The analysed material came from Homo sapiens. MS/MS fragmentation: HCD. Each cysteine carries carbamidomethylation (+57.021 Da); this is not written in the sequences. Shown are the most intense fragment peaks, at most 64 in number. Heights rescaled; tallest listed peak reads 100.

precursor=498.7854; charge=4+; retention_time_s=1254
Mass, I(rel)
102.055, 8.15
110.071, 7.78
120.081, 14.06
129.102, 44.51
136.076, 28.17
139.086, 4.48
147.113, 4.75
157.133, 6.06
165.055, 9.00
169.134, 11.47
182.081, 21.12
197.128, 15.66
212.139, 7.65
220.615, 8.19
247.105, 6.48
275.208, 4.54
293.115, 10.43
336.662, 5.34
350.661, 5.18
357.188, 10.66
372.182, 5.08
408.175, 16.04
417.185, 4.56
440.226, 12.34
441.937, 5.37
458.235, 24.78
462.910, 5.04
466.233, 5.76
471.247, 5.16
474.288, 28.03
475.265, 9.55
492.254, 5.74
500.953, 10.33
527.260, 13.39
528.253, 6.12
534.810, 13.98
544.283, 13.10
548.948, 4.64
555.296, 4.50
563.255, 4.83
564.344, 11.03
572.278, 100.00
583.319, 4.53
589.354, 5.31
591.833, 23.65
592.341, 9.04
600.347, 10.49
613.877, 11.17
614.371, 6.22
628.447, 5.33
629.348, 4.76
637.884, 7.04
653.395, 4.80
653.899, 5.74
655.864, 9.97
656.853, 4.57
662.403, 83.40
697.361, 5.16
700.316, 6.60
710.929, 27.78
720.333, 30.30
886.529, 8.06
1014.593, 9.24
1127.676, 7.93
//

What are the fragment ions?
147.113 [y1 +K], 275.208 [y2 +K], 628.447 [y5 +KPK], 886.529 [y7 +EE], 1014.593 [y8 +Q], 1127.676 [y9 +I], 564.344 [y9^2], 613.877 [y10^2 +V], 662.403 [y11^2 +P], 441.937 [y11^3], 710.929 [y12^2 +P], 474.288 [y12^3], 357.188 [b3 +REA], 458.235 [b4 +T], 572.278 [b5 +N], 129.102 [y1-H2O], 653.395 [y11-H2O^2], 440.226 [b4-H2O], 220.615 [b4-H2O^2], 544.283 [a5], 169.134 [internal-PV-CO], 197.128 [internal-PV], 102.055 [E immonium], 653.899 [y11-H2O^2 iso1]

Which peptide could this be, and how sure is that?
REATNPPVIQEEKPKKK, probability 99%